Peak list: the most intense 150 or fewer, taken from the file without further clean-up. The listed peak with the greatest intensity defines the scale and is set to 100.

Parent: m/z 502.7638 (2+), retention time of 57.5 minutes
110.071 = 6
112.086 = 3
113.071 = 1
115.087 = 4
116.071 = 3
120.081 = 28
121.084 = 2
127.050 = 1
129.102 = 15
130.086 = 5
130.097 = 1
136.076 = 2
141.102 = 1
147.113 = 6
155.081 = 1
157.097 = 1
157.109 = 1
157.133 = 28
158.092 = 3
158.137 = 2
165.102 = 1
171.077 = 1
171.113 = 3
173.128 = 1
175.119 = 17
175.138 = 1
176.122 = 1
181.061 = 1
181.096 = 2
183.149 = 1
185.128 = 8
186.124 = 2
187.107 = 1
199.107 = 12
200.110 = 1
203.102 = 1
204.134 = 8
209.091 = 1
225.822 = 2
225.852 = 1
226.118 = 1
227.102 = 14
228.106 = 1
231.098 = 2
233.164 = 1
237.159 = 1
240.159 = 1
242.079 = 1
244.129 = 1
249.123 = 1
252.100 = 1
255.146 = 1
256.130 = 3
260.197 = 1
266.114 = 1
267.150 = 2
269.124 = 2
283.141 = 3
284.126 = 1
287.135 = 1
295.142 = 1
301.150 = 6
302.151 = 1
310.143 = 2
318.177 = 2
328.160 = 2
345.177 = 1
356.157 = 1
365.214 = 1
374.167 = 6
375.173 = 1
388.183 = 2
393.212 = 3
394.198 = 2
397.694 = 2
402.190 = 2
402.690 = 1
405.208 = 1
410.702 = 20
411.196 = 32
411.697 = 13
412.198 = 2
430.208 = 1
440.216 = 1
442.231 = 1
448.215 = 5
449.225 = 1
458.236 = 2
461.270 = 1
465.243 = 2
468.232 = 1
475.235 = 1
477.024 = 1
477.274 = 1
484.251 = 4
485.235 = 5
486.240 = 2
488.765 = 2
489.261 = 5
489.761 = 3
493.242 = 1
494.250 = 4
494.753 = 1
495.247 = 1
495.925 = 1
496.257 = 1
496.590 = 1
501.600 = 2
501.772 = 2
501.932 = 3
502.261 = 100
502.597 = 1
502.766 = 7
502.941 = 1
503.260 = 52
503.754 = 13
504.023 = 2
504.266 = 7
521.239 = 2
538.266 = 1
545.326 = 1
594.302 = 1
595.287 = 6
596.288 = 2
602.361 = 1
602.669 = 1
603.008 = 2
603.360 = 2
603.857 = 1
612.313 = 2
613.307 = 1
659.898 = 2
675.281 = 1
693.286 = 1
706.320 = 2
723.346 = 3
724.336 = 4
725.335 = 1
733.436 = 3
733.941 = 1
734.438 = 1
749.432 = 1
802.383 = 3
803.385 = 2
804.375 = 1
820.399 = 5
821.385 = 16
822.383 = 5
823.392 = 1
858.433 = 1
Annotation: y1 = 147.113 | y2 = 204.134 | y3 = 318.177 | y4 = 465.243 | y5 = 612.313 | y6 = 723.346 | y7 = 820.399 | y7++ = 410.702 | b2 = 185.128 | b4 = 393.212 | y1-H2O = 129.102 | y1-NH3 = 130.086 | y2-H2O = 186.124 | y2-NH3 = 187.107 | y3-NH3 = 301.150 | y4-NH3 = 448.215 | y5-NH3 = 595.287 | y6-NH3 = 706.320 | y7-H2O = 802.383 | y7-NH3++ = 402.190 | y8-H2O++ = 458.236 | a2 = 157.133 | parent-NH3++ = 494.250 | parent++ = 502.766 | F immonium = 120.081 | F immonium isotope = 121.084 | a2 isotope = 158.137 | y3-NH3 isotope = 302.151 | y7-NH3++ isotope = 402.690 | parent-NH3++ isotope = 494.753 | y5-NH3 isotope = 596.288 | y7-H2O isotope = 803.385
Assignment: ALPE(-h2o)FFNGK
Probability: 90%
Runners-up: none close
Modifications: dehydration on E4
Monoisotopic mass: 1003.5127 Da
Error: +0.3 ppm
Explained intensity: 29%
Precursor neutral mass: 1003.513 Da
Order not shown by the fragments: A1-L2

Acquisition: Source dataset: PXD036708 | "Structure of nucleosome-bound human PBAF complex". The biological material was derived from Homo sapiens. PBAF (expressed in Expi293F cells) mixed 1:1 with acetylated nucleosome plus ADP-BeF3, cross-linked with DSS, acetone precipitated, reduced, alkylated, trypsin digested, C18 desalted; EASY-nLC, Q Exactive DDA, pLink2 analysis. Experimental condition: strain: Expi293F; material: purified recombinant PBAF complex bound to acetylated nucleosome; treatment: DSS cross-linking with ADP-BeF3. The peptides result from digestion with trypsin. MS instrument: Q Exactive | fragmentation: HCD.